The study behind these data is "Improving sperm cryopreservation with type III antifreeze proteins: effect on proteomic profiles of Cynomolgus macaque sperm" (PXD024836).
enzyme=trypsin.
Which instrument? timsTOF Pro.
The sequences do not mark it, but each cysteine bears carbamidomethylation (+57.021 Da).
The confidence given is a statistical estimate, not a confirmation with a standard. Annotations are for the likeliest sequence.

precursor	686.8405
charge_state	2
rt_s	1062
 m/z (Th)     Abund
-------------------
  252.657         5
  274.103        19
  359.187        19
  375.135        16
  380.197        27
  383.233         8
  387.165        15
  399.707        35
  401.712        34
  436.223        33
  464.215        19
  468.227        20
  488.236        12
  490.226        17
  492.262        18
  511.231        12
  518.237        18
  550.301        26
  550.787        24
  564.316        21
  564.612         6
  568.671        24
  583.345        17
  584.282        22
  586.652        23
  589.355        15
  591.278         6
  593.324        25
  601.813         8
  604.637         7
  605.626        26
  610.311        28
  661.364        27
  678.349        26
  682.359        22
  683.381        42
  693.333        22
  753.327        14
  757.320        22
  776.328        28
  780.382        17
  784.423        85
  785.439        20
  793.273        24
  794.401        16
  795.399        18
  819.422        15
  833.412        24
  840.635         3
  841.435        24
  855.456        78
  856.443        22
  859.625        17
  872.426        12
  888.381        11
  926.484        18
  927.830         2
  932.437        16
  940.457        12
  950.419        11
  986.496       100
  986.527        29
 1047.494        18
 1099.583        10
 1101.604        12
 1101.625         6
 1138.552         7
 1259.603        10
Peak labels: 274.103 [b3] | 518.237 [b5] | 550.301 [y10^2] | 683.381 [y6] | 784.423 [y7] | 855.456 [y8] | 986.496 [y9] | 1099.583 [y10]
Hits: {"GDTLMATTLGQHK": "probable"}
Modified residues: none
Formula: C57H97N17O20S
Error: -11.1 ppm
Backbone bonds with an ion: 5 of 12
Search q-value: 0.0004
Order not fixed by the main ion series: G1-T3, T8-K13